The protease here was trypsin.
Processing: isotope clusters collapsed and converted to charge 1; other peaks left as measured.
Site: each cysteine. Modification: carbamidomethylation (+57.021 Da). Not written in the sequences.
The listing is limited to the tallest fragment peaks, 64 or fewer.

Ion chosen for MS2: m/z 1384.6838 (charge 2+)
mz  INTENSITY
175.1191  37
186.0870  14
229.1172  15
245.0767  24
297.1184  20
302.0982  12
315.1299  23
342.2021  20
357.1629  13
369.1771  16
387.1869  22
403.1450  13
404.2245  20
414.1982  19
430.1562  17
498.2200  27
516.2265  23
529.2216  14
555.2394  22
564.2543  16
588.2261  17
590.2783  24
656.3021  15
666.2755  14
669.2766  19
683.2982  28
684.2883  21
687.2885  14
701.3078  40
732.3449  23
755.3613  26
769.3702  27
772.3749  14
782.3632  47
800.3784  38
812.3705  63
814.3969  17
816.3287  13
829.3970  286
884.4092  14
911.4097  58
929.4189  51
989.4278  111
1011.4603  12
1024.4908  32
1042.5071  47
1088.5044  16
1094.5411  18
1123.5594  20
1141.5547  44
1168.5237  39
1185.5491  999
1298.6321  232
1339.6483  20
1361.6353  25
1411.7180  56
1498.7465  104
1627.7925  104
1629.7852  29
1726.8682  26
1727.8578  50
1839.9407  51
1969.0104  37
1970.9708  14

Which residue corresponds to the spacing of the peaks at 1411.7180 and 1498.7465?
The spacing of 87.0285 matches serine (S), whose residue mass is 87.0320.

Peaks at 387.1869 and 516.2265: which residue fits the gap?
Delta = 129.0396; match: glutamate (E) (residue mass 129.0426).

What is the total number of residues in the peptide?
The peptide is 26 residues long.

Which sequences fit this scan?
LGTDEGQVELVESIIPVCPPACGTAR - secure

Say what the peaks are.
y1 175.1191
int(GQ) 186.0870
int(VE) 229.1172
int(DE) 245.0767
int(EGQ-H2O) 297.1184
int(DEG) 302.0982
int(EGQ) 315.1299
int(VEL) 342.2021
b4-H2O 369.1771
b4 387.1869
int(GTDE) 403.1450
y4 404.2245
int(EGQV) 414.1982
int(DEGQ) 430.1562
b5-H2O 498.2200
b5 516.2265
b6-H2O 555.2394
y5 564.2543
b7-H2O 683.2982
b7-NH3 684.2883
b7 701.3078
y7 732.3449
b8-H2O 782.3632
b8 800.3784
y8-NH3 812.3705
y15++ 814.3969
y8 829.3970
b9-H2O 911.4097
b9 929.4189
y9 989.4278
b10-H2O 1024.4908
b10 1042.5071
y10 1088.5044
b11-H2O 1123.5594
y11-NH3 1168.5237
y11 1185.5491
y12 1298.6321
y13 1411.7180
y14 1498.7465
y15 1627.7925
y16 1726.8682
y16 isotope 1727.8578
y17 1839.9407

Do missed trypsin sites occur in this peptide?
Zero missed sites.